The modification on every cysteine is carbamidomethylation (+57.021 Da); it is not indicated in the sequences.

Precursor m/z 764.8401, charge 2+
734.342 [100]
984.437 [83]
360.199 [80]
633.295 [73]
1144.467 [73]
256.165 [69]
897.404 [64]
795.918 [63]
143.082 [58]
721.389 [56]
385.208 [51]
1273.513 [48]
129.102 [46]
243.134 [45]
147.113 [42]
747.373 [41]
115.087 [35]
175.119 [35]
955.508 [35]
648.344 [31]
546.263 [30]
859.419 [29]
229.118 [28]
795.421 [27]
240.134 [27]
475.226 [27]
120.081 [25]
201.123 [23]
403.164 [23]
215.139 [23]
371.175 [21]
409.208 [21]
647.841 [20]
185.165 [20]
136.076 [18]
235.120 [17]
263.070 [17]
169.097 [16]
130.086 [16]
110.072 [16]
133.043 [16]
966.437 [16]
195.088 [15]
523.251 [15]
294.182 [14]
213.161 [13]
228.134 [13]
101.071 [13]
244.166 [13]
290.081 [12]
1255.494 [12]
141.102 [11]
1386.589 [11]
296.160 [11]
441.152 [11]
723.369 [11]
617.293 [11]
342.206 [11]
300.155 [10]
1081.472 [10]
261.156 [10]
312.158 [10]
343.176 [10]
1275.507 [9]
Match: [+43.0058]-VIECSYTSADGQR, confident
Elemental formula: C61H97N19O25S
Theoretical neutral mass: 1527.6624 Da
Precursor mass error: +2.1 ppm
Explained intensity: 54%
Cleavages seen: 11 of 12
Protein's organism: Homo sapiens
Residues the ladder does not order: G11-Q12
Annotation: y(1) (175.119), y(3) (360.199), y(4) (475.226), y(5) (546.263), y(6) (633.295), y(7) (734.342), y(8) (897.404), y(9) (984.437), y(10) (1144.467), y(11) (1273.513), y(12) (1386.589), b(1) (143.082), b(2) (256.165), b(3) (385.208), y(3)-NH3 (343.176), y(11)-H2O (1255.494), a(1) (115.087), internal IE-CO (215.139), internal IE (243.134), internal EC (290.081), internal IEC (403.164), imm(Q) (101.071), imm(C(cam)) (133.043), imm(Y) (136.076)

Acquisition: The sample is from Homo sapiens. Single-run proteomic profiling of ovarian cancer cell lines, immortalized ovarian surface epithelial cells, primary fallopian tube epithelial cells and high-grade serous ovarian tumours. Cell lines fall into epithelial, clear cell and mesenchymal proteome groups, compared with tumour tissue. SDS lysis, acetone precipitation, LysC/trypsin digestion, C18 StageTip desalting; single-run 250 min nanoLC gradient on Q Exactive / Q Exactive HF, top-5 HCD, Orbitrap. Sample conditions: material: cell line; strain: SNU119. Protease used: trypsin. Precursor fragmentation: HCD.